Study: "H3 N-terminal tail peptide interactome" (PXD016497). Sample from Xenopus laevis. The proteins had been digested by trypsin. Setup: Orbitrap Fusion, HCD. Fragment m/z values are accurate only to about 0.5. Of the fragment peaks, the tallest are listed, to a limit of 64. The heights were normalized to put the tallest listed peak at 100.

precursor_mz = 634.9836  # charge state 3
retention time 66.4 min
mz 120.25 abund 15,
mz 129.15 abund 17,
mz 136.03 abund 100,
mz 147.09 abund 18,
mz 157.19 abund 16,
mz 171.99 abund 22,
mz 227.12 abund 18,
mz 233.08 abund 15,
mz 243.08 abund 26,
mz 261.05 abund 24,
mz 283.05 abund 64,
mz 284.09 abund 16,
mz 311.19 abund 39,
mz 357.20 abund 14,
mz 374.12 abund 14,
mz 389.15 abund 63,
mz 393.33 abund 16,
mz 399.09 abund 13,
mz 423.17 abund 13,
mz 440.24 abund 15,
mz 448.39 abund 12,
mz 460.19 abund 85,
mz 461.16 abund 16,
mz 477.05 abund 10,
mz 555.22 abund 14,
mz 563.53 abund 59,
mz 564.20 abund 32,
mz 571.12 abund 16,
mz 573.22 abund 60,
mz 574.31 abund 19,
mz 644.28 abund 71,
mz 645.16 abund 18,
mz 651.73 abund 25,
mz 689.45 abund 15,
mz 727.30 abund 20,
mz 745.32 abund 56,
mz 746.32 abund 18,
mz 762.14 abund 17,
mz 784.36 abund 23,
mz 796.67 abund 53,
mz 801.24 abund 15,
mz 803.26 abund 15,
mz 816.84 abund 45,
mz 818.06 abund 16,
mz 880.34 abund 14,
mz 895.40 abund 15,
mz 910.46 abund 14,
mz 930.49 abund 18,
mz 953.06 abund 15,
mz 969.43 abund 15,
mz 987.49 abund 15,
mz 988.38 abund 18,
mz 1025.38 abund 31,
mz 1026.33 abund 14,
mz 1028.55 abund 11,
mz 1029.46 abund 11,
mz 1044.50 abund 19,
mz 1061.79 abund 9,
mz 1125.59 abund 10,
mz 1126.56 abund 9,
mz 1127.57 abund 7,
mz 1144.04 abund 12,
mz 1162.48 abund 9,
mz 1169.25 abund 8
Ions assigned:
136.03  imm Y
147.09  y1
283.05  a2
311.19  b2
389.15  y4
460.19  y5
461.16  y5+i
573.22  y6
574.31  y6+i
644.28  y7
645.16  y7+i
745.32  y8
746.32  y8+i
796.67  y17^2
803.26  b7
930.49  y10
969.43  y11-H2O
987.49  y11
Peptide call: YFSSFGNLGNATAIAGNAK
Confidence: almost certain, 99%
Modified residues: none | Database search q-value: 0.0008 | From protein: Hemoglobin subunit beta-2-like (LOC108703093, A0A1L8EQ32) | Residues: 42-60 | Organism: Xenopus laevis | Order not fixed by the main ion series: Y1-F2, S3-N7, N10-A11, G16-A18